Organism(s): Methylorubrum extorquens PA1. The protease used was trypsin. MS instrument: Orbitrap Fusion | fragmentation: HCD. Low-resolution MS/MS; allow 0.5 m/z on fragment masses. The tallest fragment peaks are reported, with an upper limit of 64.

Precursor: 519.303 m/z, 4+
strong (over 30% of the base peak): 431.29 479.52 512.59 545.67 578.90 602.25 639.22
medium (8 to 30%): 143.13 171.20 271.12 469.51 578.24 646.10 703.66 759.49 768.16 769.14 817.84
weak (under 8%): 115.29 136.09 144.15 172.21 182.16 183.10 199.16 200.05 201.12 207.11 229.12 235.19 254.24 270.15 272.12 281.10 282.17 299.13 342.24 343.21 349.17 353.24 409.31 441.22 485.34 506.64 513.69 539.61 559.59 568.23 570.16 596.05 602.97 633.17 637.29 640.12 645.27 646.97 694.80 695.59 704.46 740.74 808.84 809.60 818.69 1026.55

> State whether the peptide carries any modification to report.
Nope.

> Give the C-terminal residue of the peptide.
Arginine, R.

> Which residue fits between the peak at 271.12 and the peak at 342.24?
Gap 71.12: alanine (A), residue mass 71.04.

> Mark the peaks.
y4 (485.34), y12²⁺ (646.10), y12³⁺ (431.29), y13²⁺ +D (703.66), y13³⁺ (469.51), y14²⁺ +E (768.16), y14³⁺ (512.59), y15²⁺ +V (817.84), y15³⁺ (545.67), y17³⁺ +AV (602.25), b2 +AA (143.13), b3 +Q (271.12), b4 +A (342.24), b5 +V (441.22)

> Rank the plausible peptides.
AAQAVVEDGVARPILVGRPR (firm)

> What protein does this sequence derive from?
NAD-dependent malic enzyme (dme, A0A1S1P810), residues 461 to 480 (shared; other genes: 1).

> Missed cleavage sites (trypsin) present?
Count: 0.

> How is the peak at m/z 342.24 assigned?
m/z 342.24 is identified as b4, representing the first 4 residues (AAQA), charge 1+.